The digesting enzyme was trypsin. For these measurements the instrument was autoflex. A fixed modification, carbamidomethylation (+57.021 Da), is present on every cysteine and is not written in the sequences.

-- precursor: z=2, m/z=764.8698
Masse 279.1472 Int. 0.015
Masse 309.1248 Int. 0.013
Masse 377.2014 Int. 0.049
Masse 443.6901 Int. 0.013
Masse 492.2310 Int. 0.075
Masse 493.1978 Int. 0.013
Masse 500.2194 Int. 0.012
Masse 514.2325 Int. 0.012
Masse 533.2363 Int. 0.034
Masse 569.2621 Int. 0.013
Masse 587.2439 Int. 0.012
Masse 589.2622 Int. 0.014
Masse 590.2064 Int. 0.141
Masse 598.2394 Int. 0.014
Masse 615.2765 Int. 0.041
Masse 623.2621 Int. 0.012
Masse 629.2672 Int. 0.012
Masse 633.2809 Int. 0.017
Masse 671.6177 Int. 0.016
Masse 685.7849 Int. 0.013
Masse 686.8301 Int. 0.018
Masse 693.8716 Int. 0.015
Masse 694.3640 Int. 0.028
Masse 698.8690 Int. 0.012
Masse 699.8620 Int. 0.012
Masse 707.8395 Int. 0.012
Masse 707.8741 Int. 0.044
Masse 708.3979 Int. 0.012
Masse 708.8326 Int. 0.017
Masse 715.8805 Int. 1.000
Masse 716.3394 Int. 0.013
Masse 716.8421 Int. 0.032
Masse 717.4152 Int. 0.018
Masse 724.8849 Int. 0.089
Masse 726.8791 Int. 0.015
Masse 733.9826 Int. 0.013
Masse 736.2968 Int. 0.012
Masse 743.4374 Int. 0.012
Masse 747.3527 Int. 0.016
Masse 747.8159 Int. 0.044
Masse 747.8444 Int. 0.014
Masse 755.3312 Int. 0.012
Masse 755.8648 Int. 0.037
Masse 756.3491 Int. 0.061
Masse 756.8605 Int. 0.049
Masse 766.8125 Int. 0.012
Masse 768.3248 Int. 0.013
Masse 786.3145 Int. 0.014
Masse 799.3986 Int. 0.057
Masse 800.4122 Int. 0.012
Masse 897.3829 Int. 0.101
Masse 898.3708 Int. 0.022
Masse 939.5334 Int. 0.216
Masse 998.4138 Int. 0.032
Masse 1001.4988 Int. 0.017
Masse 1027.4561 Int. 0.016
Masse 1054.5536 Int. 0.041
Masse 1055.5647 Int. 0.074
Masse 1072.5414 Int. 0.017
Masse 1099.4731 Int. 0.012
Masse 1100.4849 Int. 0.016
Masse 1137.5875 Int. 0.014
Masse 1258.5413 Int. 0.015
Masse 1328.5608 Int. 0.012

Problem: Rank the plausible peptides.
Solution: RHT(+79.97)DPVQLQAAGR (99%)

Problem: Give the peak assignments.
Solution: y9 939.53; y10 1054.55; y12++ 686.83; b4 590.21; b6 786.31; b8 1027.46; b8++ 514.23; y11-H3PO4 1137.59; b3-H3PO4 377.20; b4-H3PO4 492.23; b6-H2O 768.32; b9-H2O++ 569.26; p-H3PO4++ 715.88; p-H2O++ 755.86; p-NH3++ 756.35

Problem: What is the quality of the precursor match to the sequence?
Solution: The error is -3.7 ppm relative to the theoretical m/z of 764.8726.

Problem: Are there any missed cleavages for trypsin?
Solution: It contains 1, located after R1.

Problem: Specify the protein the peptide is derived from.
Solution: GRB2-related adapter protein 2 (GRAP2, O75791), residues 260 to 272.